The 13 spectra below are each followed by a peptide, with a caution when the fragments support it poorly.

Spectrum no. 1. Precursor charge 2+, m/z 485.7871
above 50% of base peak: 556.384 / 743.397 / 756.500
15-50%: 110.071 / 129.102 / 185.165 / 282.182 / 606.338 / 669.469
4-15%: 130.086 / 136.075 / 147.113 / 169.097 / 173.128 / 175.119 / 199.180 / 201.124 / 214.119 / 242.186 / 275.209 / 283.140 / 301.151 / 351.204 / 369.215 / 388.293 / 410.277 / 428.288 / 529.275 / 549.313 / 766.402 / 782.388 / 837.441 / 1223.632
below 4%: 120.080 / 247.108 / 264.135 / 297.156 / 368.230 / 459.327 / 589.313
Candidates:
1) LIHGNLFR selected as M+1 (0.98)
Neutral mass: 969.560 Da (M+1 peak)
Residues the ladder does not order: N5-F7
Assignments: 110.071 H immonium; 120.080 F immonium; 175.119 y1; 199.180 a2; 549.313 y4; 589.313 y5-NH3; 606.338 y5; 743.397 y6

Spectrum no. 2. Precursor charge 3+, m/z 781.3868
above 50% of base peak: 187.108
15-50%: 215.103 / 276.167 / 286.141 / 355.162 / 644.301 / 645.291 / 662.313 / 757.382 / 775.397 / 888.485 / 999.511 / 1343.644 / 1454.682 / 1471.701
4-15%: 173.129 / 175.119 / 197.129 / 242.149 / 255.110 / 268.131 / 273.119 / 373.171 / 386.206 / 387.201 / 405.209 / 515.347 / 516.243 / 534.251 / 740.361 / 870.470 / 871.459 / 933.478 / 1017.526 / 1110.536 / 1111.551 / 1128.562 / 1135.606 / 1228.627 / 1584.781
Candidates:
1) DVASLGSQLQDT(-18.01)QELLQEETR (0.50)
2) DVASLGSQLQDTQE(-18.01)LLQEETR (0.25)
3) DVASLGSQLQD(-18.01)TQELLQEETR (0.10)
Neutral mass: 2341.139 Da
Assignments, assuming the first: 175.119 y1; 187.108 a2; 215.103 b2; 242.149 internal QL; 255.110 internal GSQ-H2O; 268.131 b3-H2O; 273.119 internal GSQ; 276.167 y2; 286.141 b3; 355.162 b4-H2O; 373.171 b4; 386.206 internal LGSQ; 387.201 y3-H2O; 405.209 y3; 516.243 y4-H2O; 534.251 y4; 644.301 y5-H2O; 645.291 y5-NH3; 662.313 y5; 740.361 b8-H2O; 757.382 y6-H2O; 775.397 y6; 870.470 y7-H2O; 871.459 b9; 888.485 y7; 999.511 b10; 1017.526 y8; 1128.562 y9-NH3; 1228.627 y10; 1343.644 y11; 1454.682 b14; 1471.701 y12; 1584.781 y13

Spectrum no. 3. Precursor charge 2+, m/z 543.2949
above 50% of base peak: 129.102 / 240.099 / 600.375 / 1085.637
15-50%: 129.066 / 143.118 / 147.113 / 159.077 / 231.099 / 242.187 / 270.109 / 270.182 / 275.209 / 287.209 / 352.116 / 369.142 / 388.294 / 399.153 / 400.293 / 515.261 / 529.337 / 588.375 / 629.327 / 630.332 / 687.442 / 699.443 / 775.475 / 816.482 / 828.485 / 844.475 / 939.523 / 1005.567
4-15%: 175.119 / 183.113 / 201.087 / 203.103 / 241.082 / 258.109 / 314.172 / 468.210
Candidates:
1) EQEVT(-18.01)ELKK (0.50)
2) EQEVTE(-18.01)LKK (0.35)
Neutral mass: 1084.575 Da
Assignments, assuming the first: 129.102 y1-H2O; 147.113 y1; 240.099 b2-H2O; 241.082 b2-NH3; 258.109 b2; 275.209 y2; 369.142 b3-H2O; 388.294 y3; 468.210 b4-H2O; 600.375 y5; 699.443 y6; 828.485 y7; 939.523 y8-NH3

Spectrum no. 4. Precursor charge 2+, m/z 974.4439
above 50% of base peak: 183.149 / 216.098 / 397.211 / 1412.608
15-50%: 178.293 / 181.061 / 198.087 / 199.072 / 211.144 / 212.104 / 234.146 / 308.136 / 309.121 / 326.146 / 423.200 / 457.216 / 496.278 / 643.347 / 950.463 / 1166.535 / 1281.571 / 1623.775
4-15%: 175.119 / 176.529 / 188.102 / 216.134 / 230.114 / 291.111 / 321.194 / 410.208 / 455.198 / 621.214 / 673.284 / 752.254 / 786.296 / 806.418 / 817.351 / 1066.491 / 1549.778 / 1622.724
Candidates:
1) NT(-18.01)QPIMDTDGSYFVYSK (0.55)
Neutral mass: 1946.873 Da
Assignments: 181.061 b2-NH3; 183.149 internal PI-CO; 198.087 b2; 211.144 internal PI; 212.104 internal T(-18.01)Q; 216.134 y2-H2O; 234.146 y2; 308.136 b3-H2O; 309.121 b3-NH3; 326.146 b3; 397.211 y3; 410.208 internal YFV; 423.200 b4; 457.216 internal PIMD; 496.278 y4; 643.347 y5; 673.284 internal PIMDTD; 806.418 y6; 950.463 y8; 1166.535 y10; 1281.571 y11; 1412.608 y12; 1622.724 y14

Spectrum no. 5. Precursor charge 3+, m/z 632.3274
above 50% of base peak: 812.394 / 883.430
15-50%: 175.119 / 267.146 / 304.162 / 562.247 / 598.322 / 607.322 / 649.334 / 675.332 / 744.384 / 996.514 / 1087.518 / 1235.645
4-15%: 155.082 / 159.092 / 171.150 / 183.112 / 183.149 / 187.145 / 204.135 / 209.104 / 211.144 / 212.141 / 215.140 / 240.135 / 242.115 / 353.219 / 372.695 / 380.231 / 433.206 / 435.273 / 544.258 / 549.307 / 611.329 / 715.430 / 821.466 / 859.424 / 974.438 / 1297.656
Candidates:
1) (+26.02)-AGSLKDPLLDDHGDFIR (0.85)
Neutral mass: 1893.960 Da
Residues the ladder does not order: A1-G2, L4-D6, P7-L8, G13-D14, F15-I16
Assignments: 155.082 b2; 175.119 y1; 242.115 b3; 304.162 y5++; 372.695 y6++; 435.273 y3; 544.258 y9++; 598.322 b6; 607.322 y5; 649.334 y11++; 744.384 y6; 974.438 y8; 1087.518 y9; 1297.656 y11

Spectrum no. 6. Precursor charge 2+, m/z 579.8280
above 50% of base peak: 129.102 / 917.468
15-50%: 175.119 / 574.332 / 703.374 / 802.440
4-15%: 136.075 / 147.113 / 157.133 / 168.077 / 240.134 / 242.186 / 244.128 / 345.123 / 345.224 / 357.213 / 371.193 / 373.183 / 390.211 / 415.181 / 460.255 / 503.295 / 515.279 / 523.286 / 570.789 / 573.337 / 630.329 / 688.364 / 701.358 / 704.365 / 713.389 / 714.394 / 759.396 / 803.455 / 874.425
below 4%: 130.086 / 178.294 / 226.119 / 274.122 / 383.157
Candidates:
1) LKDVEALSQR (0.99)
Neutral mass: 1157.641 Da
Residues the ladder does not order: S8-Q9
Assignments: 175.119 y1; 242.186 b2; 244.128 internal KD; 357.213 b3; 373.183 y3-NH3; 390.211 y3; 415.181 internal DVEA; 503.295 y4; 523.286 y9++; 574.332 y5; 703.374 y6; 802.440 y7; 917.468 y8

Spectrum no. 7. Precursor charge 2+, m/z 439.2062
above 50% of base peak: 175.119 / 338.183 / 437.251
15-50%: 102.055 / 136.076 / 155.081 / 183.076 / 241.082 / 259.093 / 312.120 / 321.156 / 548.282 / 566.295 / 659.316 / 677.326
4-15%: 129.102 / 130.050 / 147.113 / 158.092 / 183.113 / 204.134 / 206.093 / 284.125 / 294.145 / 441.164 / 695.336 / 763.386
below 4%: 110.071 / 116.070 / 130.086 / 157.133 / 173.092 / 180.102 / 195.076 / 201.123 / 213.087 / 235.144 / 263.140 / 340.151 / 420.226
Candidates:
1) EAE(-18.01)EVYR (0.65)
2) EAEE(-18.01)VYR (0.15)
3) E(-18.01)AEEVYR (0.10)
Neutral mass: 876.398 Da
Assignments, assuming the first: 102.055 a1; 136.076 Y immonium; 158.092 y1-NH3; 173.092 a2; 175.119 y1; 183.076 b2-H2O; 213.087 internal E(-18.01)E-CO; 235.144 internal VY-CO; 241.082 internal E(-18.01)E; 263.140 internal VY; 284.125 a3; 312.120 b3; 321.156 y2-NH3; 338.183 y2; 340.151 internal E(-18.01)EV; 420.226 y3-NH3; 437.251 y3; 441.164 b4; 548.282 y4-H2O; 566.295 y4; 659.316 y5-H2O; 677.326 y5

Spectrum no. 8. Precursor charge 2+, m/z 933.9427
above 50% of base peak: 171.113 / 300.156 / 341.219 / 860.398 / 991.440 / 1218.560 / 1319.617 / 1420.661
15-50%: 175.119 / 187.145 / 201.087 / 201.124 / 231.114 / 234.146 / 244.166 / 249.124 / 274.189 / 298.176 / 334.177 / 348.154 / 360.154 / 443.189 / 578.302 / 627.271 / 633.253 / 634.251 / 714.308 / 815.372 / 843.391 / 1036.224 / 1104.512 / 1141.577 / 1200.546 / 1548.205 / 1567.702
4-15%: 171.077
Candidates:
1) VAEFTTNLMEEE(-18.01)EKSK (0.20)
2) VAEFTTNLMEEEE(-18.01)KSK (0.20)
3) VAEFTTNLME(-18.01)EEEKSK (0.20)
4) VAEFTTNLMEE(-18.01)EEKSK (0.20)
Neutral mass: 1865.871 Da
Assignments, assuming the first: 171.113 b2; 201.087 internal AE; 231.114 internal FT-H2O; 234.146 y2; 249.124 internal FT; 300.156 b3; 348.154 internal AEF; 860.398 y7; 991.440 y8; 1104.512 y9; 1200.546 y10-H2O; 1218.560 y10; 1319.617 y11; 1420.661 y12

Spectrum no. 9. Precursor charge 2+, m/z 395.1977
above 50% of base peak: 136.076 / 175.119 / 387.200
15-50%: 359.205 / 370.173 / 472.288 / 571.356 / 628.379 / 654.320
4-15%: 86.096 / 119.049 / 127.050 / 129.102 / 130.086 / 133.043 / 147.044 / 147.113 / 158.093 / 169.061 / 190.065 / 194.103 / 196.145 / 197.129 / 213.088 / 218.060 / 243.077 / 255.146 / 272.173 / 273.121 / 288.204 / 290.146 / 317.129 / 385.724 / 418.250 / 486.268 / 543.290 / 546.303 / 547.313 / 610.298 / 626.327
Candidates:
1) YT(-18.01)GVPDR (0.90)
Neutral mass: 788.381 Da
Residues the ladder does not order: none
Assignments: 136.076 Y immonium; 158.093 y1-NH3; 175.119 y1; 197.129 internal VP; 213.088 internal PD; 273.121 y2-NH3; 290.146 y2; 370.173 y3-NH3; 387.200 y3; 486.268 y4; 543.290 y5; 626.327 y6

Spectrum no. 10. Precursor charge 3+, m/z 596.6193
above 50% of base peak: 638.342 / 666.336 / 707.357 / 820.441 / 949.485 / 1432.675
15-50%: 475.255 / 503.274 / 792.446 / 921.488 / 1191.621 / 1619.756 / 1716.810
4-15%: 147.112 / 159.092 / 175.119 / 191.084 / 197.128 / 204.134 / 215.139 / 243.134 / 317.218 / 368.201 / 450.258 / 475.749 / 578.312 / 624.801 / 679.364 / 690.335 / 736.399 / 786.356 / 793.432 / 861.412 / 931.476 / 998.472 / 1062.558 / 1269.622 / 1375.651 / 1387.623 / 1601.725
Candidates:
1) M(+15.99)AEAVLGTHDDWQIGK selected as M+1 (0.75)
Neutral mass: 1786.836 Da (M+1 peak)
Assignments: 147.112 y1; 159.092 W immonium; 191.084 a2; 204.134 y2; 317.218 y3; 861.412 y7; 998.472 y8; 1269.622 y11

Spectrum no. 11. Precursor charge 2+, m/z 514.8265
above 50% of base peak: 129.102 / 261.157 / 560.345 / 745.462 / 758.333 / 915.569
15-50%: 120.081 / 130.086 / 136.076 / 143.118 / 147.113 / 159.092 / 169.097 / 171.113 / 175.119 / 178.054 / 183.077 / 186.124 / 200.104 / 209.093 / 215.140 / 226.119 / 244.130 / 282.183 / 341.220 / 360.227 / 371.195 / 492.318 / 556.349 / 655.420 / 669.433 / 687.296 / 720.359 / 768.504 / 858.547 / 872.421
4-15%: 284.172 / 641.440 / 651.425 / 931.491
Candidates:
1) LGLK(+57.02)SLVNK (0.75)
Neutral mass: 1027.638 Da
Assignments: 129.102 y1-H2O; 130.086 y1-NH3; 143.118 a2; 147.113 y1; 171.113 b2; 244.130 y2-NH3; 261.157 y2; 360.227 y3; 556.349 b5; 560.345 y5; 641.440 a6; 651.425 b6-H2O; 669.433 b6; 745.462 y6; 768.504 b7; 858.547 y7; 915.569 y8

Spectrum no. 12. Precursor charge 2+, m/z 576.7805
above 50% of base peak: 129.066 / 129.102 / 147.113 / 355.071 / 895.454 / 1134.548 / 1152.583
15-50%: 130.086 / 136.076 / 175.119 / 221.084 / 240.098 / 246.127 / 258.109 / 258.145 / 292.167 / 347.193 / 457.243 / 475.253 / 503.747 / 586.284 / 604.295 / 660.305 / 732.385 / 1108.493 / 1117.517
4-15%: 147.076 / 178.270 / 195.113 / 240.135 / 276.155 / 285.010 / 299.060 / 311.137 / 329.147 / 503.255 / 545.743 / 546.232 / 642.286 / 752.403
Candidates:
1) EQYKEQAEK (0.99)
Neutral mass: 1151.546 Da
Residues the ladder does not order: E1-Q2
Assignments: 129.102 y1-H2O; 130.086 y1-NH3; 136.076 Y immonium; 147.113 y1; 240.098 b2-H2O; 258.109 b2; 258.145 y2-H2O; 276.155 y2; 292.167 internal YK; 311.137 internal EQA-H2O; 329.147 internal EQA; 347.193 y3; 457.243 y4-H2O; 475.253 y4; 503.255 y8-H2O++; 503.747 y8-NH3++; 586.284 y5-H2O; 604.295 y5; 660.305 b5-H2O; 732.385 y6; 895.454 y7

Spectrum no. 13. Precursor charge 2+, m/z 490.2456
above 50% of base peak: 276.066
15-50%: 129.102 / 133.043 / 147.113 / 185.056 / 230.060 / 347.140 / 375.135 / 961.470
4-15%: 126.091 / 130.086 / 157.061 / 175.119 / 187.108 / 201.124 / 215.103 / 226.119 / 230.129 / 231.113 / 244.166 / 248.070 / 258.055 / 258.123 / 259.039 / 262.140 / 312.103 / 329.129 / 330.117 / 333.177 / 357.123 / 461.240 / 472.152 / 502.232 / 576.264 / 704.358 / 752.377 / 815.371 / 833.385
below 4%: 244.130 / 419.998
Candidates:
1) QFKDQADK (0.99)
Neutral mass: 978.477 Da
Residues the ladder does not order: Q1-F2
Assignments: 129.102 y1-H2O; 130.086 y1-NH3; 147.113 y1; 244.130 y2-H2O; 258.123 b2-H2O; 262.140 y2; 333.177 y3; 461.240 y4; 502.232 b4-NH3; 576.264 y5; 704.358 y6; 815.371 b7-H2O; 833.385 b7

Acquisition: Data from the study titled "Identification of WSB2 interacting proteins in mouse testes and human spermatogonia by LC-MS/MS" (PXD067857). Species listed for the study: Homo sapiens and Mus musculus. The sample: material: testis lysate; treatment: control IgG pull-down. The proteins were cleaved with trypsin. These spectra were measured on Orbitrap Fusion Lumos. Fragments with a clear isotope pattern were recalculated as singly charged ions.